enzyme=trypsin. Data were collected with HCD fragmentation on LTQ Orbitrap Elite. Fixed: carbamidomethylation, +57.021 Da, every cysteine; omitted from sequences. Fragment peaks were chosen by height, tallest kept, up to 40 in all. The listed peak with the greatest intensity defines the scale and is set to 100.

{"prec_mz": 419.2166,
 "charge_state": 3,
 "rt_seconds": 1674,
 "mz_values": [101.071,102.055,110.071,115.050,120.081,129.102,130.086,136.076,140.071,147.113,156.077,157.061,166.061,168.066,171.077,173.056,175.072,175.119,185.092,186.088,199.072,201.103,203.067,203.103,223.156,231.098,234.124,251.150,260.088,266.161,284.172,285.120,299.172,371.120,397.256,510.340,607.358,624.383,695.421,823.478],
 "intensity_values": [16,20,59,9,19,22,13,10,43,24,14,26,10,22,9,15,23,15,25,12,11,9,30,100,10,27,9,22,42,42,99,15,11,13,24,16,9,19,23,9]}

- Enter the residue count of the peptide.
  A total of 12 residues.

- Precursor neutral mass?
  It comes to 1254.628 Da, via (m/z − 1.00728) × 3.

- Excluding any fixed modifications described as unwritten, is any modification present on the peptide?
  No reportable modification.

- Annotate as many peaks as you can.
  * 147.113 = y1 +K
* 284.172 = y2 +H
* 397.256 = y3 +I
* 510.340 = y4 +L
* 624.383 = y5 +N
* 695.421 = y6 +A
* 823.478 = y8 +GA
* 231.098 = b2 +TE
* 129.102 = y1-H2O
* 130.086 = y1-NH3
* 266.161 = y2-H2O
* 607.358 = y5-NH3
* 203.103 = a2
* 173.056 = int. DG
* 175.072 = int. SD-CO
* 186.088 = int. AN
* 203.067 = int. SD
* 223.156 = int. IH-CO
* 251.150 = int. IH
* 260.088 = int. SDG
* 299.172 = int. ANL
* 102.055 = immonium E
* 110.071 = immonium H

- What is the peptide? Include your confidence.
  * TESDGAANLIHK	highly likely

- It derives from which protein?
  Endoribonuclease Dicer homolog 1 (DCL1, Q9SP32), residues 522 to 533 (not unique: other genes encoding it, 2).

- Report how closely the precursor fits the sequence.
  Referenced to the computed m/z of 419.2141, the error is +6.0 ppm.

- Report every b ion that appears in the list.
  b2.

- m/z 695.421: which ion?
  What appears at m/z 695.421 is y6, namely the last 6 residues (ANLIHK), charge 1+.